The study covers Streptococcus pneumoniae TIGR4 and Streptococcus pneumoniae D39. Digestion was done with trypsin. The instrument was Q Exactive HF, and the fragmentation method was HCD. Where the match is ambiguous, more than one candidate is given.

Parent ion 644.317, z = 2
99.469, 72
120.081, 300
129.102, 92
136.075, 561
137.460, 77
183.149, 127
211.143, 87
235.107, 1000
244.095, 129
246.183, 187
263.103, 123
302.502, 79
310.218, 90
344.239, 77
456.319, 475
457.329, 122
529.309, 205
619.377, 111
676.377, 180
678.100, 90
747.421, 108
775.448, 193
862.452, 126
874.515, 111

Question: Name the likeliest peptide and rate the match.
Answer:
  DFYDQYPIVK (prob. 99%)

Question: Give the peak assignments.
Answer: 120.081 [imm F]; 129.102 [y_1-H2O]; 136.075 [imm Y]; 183.149 [PI-CO internal]; 211.143 [PI internal]; 235.107 [a_2]; 244.095 [DQ internal]; 246.183 [y_2]; 263.103 [b_2]; 456.319 [y_4]; 619.377 [y_5]; 862.452 [y_7]

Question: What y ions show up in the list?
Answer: y2, y4, y5 and y7.

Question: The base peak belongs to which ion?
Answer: m/z: 235.107 | Ion: a_2 | Description: the first 2 residues (DF), charge 1+, minus CO

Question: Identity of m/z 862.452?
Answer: It is y_7 at m/z 862.452: the last 7 residues (DQYPIVK), charge 1+.

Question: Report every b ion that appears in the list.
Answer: b2.